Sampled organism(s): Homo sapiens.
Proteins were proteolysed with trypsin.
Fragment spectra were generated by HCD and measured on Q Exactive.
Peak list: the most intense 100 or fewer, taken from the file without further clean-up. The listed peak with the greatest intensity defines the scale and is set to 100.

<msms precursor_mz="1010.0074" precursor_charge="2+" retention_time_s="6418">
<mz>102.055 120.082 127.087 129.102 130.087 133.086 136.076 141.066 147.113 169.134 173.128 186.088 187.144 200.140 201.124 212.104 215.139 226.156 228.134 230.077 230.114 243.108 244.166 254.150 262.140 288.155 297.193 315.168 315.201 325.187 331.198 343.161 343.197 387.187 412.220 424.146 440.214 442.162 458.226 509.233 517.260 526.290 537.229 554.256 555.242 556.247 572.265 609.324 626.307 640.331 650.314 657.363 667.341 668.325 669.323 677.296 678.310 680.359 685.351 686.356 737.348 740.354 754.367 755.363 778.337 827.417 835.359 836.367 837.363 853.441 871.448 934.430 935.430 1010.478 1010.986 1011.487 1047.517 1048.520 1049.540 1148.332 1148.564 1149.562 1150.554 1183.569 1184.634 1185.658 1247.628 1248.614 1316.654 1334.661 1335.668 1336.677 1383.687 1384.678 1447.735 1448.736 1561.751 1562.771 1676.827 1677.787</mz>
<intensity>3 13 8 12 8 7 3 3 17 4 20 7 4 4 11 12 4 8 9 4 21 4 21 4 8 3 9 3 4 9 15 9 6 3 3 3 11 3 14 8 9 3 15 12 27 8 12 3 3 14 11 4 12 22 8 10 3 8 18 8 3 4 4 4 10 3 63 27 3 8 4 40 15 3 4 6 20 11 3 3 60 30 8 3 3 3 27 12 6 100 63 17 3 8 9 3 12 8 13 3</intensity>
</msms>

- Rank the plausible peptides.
  1. AGTLDNISVTLVGTC[+57.0215]GESPK (99%)

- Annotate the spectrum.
    1334.661 y13
  835.359 y8
  1335.668 y13 isotope
  1148.564 y11
  934.430 y9
  1149.562 y11 isotope
  555.242 b6-NH3
  836.367 y8 isotope
  1247.628 y12
  668.325 b7-NH3
  230.114 b3
  244.166 y2
  1047.517 y10
  173.128 internal IS-CO
  685.351 b7
  1336.677 y13 2nd isotope
  147.113 y1
  331.198 y3
  935.430 y9 isotope
  458.226 b5
  1676.827 y16
  212.104 b3-H2O
  572.265 b6
  129.102 y1-H2O
  554.256 b6-H2O
  667.341 b7-H2O
  440.214 b5-H2O
  1048.520 y10 isotope
  201.124 internal IS
  677.296 y6
  778.337 y7
  1447.735 y14
  343.161 internal LDN
  228.134 internal NI
  325.187 b4-H2O
  517.260 y5
  130.087 y1-NH3
  686.356 b7 isotope
  853.441 b9-H2O
  669.323 b7-NH3 isotope
  226.156 y2-H2O
  556.247 b6-NH3 isotope
  1316.654 y13-H2O
  343.197 b4
  215.139 internal TL
  315.201 a4
  754.367 b8-H2O
  200.140 internal NI-CO
  230.077 internal DN
  871.448 b9
  187.144 internal TL-CO
  1448.736 y14 isotope
  315.168 internal NIS
  387.187 internal GTLD
  102.055 immonium E
  288.155 internal SVT
  837.363 y8 2nd isotope
  1184.634 b12